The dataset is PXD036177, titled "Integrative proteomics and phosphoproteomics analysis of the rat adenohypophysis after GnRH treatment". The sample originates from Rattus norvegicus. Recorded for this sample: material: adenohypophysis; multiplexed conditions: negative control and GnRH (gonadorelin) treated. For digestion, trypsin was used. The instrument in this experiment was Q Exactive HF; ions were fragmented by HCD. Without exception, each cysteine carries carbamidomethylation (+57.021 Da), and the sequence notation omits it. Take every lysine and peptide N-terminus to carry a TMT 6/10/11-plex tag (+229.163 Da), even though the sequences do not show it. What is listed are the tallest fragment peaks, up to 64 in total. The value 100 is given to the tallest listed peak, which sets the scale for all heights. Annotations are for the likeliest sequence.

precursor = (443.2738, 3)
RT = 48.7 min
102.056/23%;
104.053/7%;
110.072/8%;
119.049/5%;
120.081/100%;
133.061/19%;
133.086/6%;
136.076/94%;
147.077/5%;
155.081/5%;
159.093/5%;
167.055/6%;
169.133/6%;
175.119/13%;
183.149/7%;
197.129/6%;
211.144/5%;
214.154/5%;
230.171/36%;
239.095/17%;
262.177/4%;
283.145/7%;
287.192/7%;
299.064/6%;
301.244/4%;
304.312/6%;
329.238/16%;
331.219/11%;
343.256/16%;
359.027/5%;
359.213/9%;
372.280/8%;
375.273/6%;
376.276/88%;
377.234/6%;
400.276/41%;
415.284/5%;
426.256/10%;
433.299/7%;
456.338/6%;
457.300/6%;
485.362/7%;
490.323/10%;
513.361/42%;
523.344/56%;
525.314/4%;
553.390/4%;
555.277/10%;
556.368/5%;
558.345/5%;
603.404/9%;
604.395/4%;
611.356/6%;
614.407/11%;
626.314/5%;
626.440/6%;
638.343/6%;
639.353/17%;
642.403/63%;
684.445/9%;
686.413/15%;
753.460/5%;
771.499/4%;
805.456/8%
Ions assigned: immonium E (102.056) | immonium F (120.081) | immonium Y (136.076) | whole tag (230.171) | y2 2+ (262.177) | b1 (287.192) | a2 (372.280) | y1 (376.276) | b2 (400.276) | a3 (485.362) | b3 (513.361) | y2 (523.344) | a4 (614.407) | b4 (642.403) | y3 (686.413)
Peptide matches:
1. GLLEYFK (confident)
Modifications: only the fixed ones
Calculated mass: 1326.7953 Da
Error: +3.2 ppm
Share of listed intensity explained: 62%
Cleavages seen: 6 of 6
Observed mass: 1326.800 Da
Order not shown by the fragments: none